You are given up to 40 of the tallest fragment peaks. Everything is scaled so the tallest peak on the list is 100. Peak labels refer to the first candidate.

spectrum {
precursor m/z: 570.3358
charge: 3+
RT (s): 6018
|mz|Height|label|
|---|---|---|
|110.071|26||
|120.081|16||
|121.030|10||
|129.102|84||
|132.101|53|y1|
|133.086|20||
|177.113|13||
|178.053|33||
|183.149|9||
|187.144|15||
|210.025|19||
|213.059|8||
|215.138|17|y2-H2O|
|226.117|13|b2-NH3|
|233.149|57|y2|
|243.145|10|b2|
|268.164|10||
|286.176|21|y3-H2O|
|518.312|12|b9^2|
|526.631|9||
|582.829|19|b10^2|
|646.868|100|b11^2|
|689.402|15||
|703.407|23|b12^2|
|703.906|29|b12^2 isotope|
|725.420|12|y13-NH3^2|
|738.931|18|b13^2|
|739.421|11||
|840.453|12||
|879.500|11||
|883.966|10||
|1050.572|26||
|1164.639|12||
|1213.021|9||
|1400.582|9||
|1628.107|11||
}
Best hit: KNPILERLAEQIATL
Confidence: 99%
Modifications: none; Chemical formula: C76H133N21O23; Calculated mass: 1707.9883 Da; Mass error: -1.6 ppm; Share of listed intensity explained: 49%; Bond coverage: 7 of 14; Taxon: Homo sapiens; Observed mass: 1707.986 Da

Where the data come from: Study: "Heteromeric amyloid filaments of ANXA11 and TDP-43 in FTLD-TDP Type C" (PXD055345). The material is from Homo sapiens. The sample: material: prefrontal cortex, sarkosyl-insoluble filament extract; clinical group: FTLD-TDP type C; extract: sarkosyl-insoluble, chymotrypsin digest; fraction: 5. Cleaved with chymotrypsin. Instrument: Q Exactive Plus, HCD.